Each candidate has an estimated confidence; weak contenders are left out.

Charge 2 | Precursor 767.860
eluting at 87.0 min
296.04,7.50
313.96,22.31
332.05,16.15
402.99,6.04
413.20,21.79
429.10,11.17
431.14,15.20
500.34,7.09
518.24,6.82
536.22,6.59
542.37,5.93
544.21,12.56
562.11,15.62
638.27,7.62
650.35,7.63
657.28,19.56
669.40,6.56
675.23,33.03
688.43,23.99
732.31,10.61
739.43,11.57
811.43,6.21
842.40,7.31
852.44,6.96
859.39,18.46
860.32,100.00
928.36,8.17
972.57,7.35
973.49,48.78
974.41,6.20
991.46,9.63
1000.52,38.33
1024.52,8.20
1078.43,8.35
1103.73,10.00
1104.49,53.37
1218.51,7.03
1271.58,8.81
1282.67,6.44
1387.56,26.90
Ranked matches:
1. DDTVMLN(+0.98)GGGDAAAVK, 0.90
Modified residues: deamidation on N7
Molecular formula: C62H103N17O26S
Bond coverage: 6 of 15
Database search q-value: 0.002
Source protein: Chaperonin HSP60, mitochondrial (CGC20_28895, A0A3Q8IVZ2)
Protein positions: 338-353
Protein's organism: Leishmania donovani
Residues the ladder does not order: D1-T3, N7-G8, G9-A13, A14-K16
Assignments: b3-H2O 313.96 | b3 332.05 | a4 402.99 | b4-H2O 413.20 | b4 431.14 | b5-H2O 544.21 | b5 562.11 | b6-H2O 657.28 | b6 675.23 | y8 688.43 | y10-H2O 842.40 | y10 860.32 | y11 973.49 | y11 isotope 974.41 | y12 1104.49 | b13 1218.51 | b14-H2O 1271.58

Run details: The sample is from Leishmania donovani. The sample: strain: HU3; material: promastigote cells; time: mid-logarithmic growth phase; medium: RPMI with 10% fetal bovine serum and hemin. For digestion, trypsin was used. For these measurements the instrument was LTQ Orbitrap Velos. Expect fragment mass errors of up to 0.5 m/z.